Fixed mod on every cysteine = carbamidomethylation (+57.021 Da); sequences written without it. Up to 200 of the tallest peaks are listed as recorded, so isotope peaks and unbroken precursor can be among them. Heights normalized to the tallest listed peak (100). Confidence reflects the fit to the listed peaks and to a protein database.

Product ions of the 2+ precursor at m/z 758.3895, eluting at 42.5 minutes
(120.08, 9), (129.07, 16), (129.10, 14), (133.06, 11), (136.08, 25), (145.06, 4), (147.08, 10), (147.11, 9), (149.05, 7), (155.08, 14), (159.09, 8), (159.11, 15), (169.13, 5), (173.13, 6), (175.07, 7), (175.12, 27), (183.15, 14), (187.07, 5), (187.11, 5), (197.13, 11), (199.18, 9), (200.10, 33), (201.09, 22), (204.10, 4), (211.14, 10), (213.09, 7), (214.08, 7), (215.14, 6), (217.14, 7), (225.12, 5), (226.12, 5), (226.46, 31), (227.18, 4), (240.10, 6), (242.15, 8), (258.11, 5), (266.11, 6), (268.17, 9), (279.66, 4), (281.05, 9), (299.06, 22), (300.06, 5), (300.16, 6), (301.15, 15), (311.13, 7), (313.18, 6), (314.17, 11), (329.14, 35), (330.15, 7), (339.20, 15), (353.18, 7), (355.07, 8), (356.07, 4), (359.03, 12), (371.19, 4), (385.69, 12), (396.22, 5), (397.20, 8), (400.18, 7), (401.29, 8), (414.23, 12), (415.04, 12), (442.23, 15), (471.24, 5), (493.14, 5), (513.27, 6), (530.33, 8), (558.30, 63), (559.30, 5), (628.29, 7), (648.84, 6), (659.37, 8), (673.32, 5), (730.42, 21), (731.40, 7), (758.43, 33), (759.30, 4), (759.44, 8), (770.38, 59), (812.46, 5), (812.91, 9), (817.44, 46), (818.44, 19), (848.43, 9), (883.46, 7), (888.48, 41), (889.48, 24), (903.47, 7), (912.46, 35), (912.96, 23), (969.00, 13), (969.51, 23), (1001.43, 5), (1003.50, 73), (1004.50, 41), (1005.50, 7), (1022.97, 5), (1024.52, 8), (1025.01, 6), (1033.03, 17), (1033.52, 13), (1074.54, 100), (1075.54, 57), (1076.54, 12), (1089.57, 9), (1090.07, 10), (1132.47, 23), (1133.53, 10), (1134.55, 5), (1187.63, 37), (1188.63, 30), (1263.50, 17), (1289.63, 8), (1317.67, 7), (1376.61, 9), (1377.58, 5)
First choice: GAAELADASAEELLR
Confidence: 99%
PTMs: none | Chemical formula: C63H106N18O25 | Calculated monoisotopic mass: 1514.7577 Da | Share of listed intensity explained: 43% | Bond coverage: 12 of 14 | Measured neutral mass: 1514.764 Da | Order not shown by the fragments: G1-A2
Interpreted peaks: 175.12 [y1 +R], 401.29 [y3 +LL], 530.33 [y4 +E], 659.37 [y5 +E], 730.42 [y6 +A], 817.44 [y7 +S], 888.48 [y8 +A], 1003.50 [y9 +D], 1074.54 [y10 +A], 1187.63 [y11 +L], 129.07 [b2 +GA], 200.10 [b3 +A], 329.14 [b4 +E], 442.23 [b5 +L], 513.27 [b6 +A], 628.29 [b7 +D], 311.13 [b4-H2O], 301.15 [a4], 414.23 [a5], 258.11 [internal-ADA], 314.17 [internal-AEL], 371.19 [internal-LADA], 330.15 [b4 M+1], 818.44 [y7 M+1], 889.48 [y8 M+1], 1004.50 [y9 M+1], 1005.50 [y9 M+2], 1075.54 [y10 M+1], 1076.54 [y10 M+2], 1188.63 [y11 M+1]

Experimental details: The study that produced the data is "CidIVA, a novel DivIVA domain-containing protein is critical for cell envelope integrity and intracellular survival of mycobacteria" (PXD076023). Experimental condition: organism: Mycobacterium smegmatis; material: cell lysate immunoprecipitate; treatment: anti-FLAG pull-down; time: 12 h growth. Proteins were cut into peptides with trypsin. The measurements used orbitrap as the mass spectrometer and HCD for fragmentation.